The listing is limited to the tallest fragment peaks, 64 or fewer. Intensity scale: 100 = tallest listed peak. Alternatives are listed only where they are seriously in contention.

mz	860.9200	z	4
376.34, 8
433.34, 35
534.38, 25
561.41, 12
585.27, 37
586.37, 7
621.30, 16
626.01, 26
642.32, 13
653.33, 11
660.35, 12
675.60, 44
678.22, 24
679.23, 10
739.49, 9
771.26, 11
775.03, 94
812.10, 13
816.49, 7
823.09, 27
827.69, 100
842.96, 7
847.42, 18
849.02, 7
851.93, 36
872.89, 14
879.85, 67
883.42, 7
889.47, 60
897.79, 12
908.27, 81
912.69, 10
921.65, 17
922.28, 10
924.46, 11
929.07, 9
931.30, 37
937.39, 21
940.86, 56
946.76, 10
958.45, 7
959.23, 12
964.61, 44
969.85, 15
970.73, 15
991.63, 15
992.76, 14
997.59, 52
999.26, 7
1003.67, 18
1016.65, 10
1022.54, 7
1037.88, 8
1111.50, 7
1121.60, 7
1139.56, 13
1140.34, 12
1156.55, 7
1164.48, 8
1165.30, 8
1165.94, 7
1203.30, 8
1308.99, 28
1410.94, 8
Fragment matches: y1 = 376.34, y2 = 433.34, y3 = 534.38, y4 = 621.30, y5 = 678.22, b3 = 653.33, b7 = 1121.60, b17 2+ = 1139.56, b21 2+ = 1308.99, b23 2+ = 1410.94, y20-H3PO4 2+ = 1111.50, y11 2+ or y5-H2O = 660.35, b11 2+ or y13 2+ = 775.03, b13-H2O 2+ or b5 = 879.85, b14 2+ or y16 2+ = 946.76, y5 isotope = 679.23
Proposed peptide: (+229.16)-IFYPEIEEVQALDDTERGS(+79.97)GGFGSTGK(+229.16)
Chance of being right: 75%
Lower-ranked matches: (+229.16)-IFYPEIEEVQALDDT(+79.97)ERGSGGFGSTGK(+229.16) (confidence 20%)
Positional isomers that this scan does not fully resolve.
Protein: Deoxyuridine 5'-triphosphate nucleotidohydrolase, mitochondrial (DUT, P33316); Location: 225-251; Taxon: Homo sapiens; Observed mass: 3439.651 Da

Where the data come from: The biological material was derived from Homo sapiens. Recorded for this sample: strain: HEK293T; material: cells; extract: phosphopeptide enrichment (Fe-NTA); fraction: 6. Digestion protease: trypsin. Instrument: Orbitrap Fusion Lumos; fragmentation: CID. Fragment tolerance: 0.5 m/z.